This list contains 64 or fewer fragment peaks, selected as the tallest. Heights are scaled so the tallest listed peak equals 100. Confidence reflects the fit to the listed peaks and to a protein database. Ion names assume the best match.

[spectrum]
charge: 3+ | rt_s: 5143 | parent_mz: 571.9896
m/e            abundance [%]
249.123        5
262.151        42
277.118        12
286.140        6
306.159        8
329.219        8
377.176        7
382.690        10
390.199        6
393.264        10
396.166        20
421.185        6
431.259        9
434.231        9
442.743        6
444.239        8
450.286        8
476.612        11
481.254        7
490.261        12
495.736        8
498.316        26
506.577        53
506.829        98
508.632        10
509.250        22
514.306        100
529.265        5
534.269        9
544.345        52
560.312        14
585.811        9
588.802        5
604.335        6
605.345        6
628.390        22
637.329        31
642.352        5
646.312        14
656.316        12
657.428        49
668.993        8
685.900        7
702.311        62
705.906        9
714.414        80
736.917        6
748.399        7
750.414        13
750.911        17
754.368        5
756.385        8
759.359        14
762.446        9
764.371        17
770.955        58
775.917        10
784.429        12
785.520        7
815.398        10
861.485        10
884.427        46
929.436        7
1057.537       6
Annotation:
ion	m/z
int(LGD)	286.140
y_6 2+	329.219
y_7 2+	393.264
y_4	431.259
y_8 2+	450.286
y_13 3+	476.612
y_9-NH3 2+	498.316
y_9 2+	506.829
y_14 3+	514.306
b_9 2+	529.265
y_5	544.345
b_10 2+	585.811
y_11 2+	628.390
b_11 2+	642.352
y_6	657.428
y_12 2+	685.900
b_6	702.311
y_13-NH3 2+	705.906
y_13 2+	714.414
y_14-NH3 2+	762.446
y_14 2+	770.955
b_14-NH3 2+	775.917
b_14 2+	784.429
y_7	785.520
b_7	815.398
b_8	929.436
b_9	1057.537
Top hit: [Acetyl]-MLGDKDINKIINAVK
Confidence: 0.99
Chemical formula: C75H132N20O23S
Precursor error: -1.5 ppm
Intensity explained: 58%
Bonds covered: 11 of 14

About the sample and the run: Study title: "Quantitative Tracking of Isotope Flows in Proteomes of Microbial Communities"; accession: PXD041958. Cleaved with trypsin. For these measurements the instrument was LTQ Orbitrap Velos and fragmentation was done by CID.